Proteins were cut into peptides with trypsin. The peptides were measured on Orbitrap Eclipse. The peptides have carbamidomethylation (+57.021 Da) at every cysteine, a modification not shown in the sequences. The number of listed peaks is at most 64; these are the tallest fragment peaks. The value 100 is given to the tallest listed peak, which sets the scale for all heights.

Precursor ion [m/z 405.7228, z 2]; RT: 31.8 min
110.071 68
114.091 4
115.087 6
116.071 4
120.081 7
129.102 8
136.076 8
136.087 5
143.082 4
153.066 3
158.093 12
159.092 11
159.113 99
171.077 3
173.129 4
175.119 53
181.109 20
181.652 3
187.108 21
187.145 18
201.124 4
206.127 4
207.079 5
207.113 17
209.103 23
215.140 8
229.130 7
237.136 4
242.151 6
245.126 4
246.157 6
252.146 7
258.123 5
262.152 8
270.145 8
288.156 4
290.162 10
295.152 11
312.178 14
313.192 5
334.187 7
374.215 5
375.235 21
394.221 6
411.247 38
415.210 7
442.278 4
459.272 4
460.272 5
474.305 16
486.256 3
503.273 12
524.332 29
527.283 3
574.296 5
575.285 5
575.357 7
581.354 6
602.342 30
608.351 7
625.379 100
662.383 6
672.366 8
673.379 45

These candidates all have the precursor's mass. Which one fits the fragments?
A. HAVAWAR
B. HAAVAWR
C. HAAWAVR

A = HAVAWAR. Compare the matched b and y ions: 6 for A, 4 for B and 4 for C.

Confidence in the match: 0.98
Interpreted peaks: 110.071 [H immonium], 158.093 [y_1-NH3], 159.092 [W immonium], 175.119 [y_1], 181.109 [a_2], 209.103 [b_2], 229.130 [y_2-NH3], 242.151 [internal AVA], 246.157 [y_2], 290.162 [b_3-H2O], 415.210 [y_3-NH3], 503.273 [y_4], 602.342 [y_5], 673.379 [y_6]